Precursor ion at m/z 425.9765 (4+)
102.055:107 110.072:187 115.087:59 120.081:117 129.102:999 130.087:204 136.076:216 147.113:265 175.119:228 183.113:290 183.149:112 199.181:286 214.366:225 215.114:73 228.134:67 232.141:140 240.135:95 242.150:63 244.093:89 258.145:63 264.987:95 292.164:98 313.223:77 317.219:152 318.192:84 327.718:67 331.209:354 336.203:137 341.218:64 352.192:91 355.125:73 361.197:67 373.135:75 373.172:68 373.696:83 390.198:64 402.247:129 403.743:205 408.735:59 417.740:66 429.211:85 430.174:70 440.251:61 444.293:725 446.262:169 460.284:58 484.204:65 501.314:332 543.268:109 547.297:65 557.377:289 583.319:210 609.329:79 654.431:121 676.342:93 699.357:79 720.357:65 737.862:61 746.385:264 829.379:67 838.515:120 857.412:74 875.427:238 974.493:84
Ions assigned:
147.11,y1
317.22,y3
446.26,y4
583.32,y5
292.16,y5^2
746.39,y6
373.70,y6^2
875.43,y7
974.49,y8
737.86,y12^2
129.10,y1-H2O
130.09,y1-NH3
857.41,y7-H2O
429.21,y7-H2O^2
543.27,y9-NH3^2
199.18,a2
355.13,internal EDQ-H2O
373.14,internal EDQ
373.17,internal KED
430.17,internal EYH
102.06,imm. E
110.07,imm. H
136.08,imm. Y
Peptide call: LIKEDQVEYHEGLK (confidence 0.99)
Error: -0.7 ppm
Explained intensity: 44%
Backbone bonds with an ion: 8 of 13
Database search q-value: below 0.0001
Precursor neutral mass: 1699.877 Da
Stretches of unproven order: K3-Q6, G12-L13

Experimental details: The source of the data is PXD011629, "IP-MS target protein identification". Experimental condition: material: SDS-PAGE gel band of immunoprecipitate; treatment: immunoprecipitation with monoclonal antibody; extract: antibody pull-down, in-gel digest. Enzymatic digestion was performed using trypsin. MS/MS fragmentation: HCD.